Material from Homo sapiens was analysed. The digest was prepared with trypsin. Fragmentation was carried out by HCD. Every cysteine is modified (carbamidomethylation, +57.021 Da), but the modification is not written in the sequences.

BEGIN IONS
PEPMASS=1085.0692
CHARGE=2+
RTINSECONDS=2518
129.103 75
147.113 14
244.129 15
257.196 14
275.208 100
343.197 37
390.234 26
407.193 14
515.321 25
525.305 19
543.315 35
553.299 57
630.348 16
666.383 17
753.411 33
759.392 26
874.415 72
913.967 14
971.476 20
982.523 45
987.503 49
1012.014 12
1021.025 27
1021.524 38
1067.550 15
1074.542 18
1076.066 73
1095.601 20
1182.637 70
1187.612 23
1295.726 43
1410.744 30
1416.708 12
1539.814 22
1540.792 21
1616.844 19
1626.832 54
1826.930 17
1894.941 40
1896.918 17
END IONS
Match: KVDSLSEDISLTQSIYDKK [very strong]
Molecular formula: C94H157N23O35
Bonds covered: 16 of 18
From protein: Scavenger receptor class A member 3 (SCARA3, Q6AZY7)
Protein's organism: Homo sapiens
Stretches of unproven order: S4-L5, T12-Q13
Peak assignments:
  129.10 y1-H2O
  147.11 y1
  244.13 internal-DK
  257.20 y2-H2O
  275.21 y2
  343.20 b3
  390.23 y3
  407.19 internal-YDK
  515.32 a5
  525.31 b5-H2O
  543.32 b5
  553.30 y4
  630.35 b6
  666.38 y5
  753.41 y6
  759.39 b7
  874.42 b8
  913.97 y16++
  971.48 y17++
  982.52 y8
  987.50 b9
  1012.01 b18++
  1021.03 y18++
  1021.52 y18++ 13C
  1074.54 b10
  1076.07 precursor-H2O++
  1095.60 y9
  1182.64 y10
  1187.61 b11
  1295.73 y11
  1410.74 y12
  1416.71 b13
  1539.81 y13
  1616.84 b15
  1626.83 y14
  1826.93 y16
  1894.94 b17